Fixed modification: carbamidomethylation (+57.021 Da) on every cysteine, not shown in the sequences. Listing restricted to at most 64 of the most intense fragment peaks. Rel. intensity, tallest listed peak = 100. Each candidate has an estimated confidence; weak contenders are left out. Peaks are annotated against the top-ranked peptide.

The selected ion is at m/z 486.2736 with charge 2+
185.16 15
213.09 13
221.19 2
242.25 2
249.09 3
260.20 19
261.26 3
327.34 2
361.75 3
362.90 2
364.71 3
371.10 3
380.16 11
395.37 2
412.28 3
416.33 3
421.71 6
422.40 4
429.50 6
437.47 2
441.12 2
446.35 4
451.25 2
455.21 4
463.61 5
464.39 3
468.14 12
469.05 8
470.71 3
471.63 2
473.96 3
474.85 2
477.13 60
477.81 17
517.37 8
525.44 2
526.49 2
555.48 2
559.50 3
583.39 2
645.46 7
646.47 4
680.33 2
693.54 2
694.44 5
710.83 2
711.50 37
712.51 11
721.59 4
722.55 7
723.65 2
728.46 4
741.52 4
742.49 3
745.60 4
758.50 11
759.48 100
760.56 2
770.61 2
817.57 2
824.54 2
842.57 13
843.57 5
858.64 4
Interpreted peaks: 185.16 [a2], 213.09 [b2], 380.16 [y7 2+], 416.33 [y4], 477.13 [prec-H2O 2+], 517.37 [y5], 645.46 [y6], 741.52 [y7-H2O], 759.48 [y7], 760.56 [y7 13C], 817.57 [b8]
Match: LVNQTGGFK[Label:13C(6)15N(2)] (prob. 99%)
Modifications: a heavy SILAC label on K9
Precursor mass error: -0.1 ppm
Backbone bonds with an ion: 5 of 8
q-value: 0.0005
Protein: 3-hydroxy-3-methylglutaryl coenzyme A reductase (mvaA, A0A0H3KAM7)
Protein's organism: Staphylococcus aureus
Observed mass: 970.533 Da
Order not shown by the fragments: L1-V2, G6-F8

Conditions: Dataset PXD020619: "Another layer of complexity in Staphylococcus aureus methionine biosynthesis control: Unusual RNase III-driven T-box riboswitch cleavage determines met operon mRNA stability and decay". Taxon: Staphylococcus aureus subsp. aureus str. Newman. The proteins were cleaved with trypsin. Fragmented by CID. Fragment tolerance: 0.5 m/z.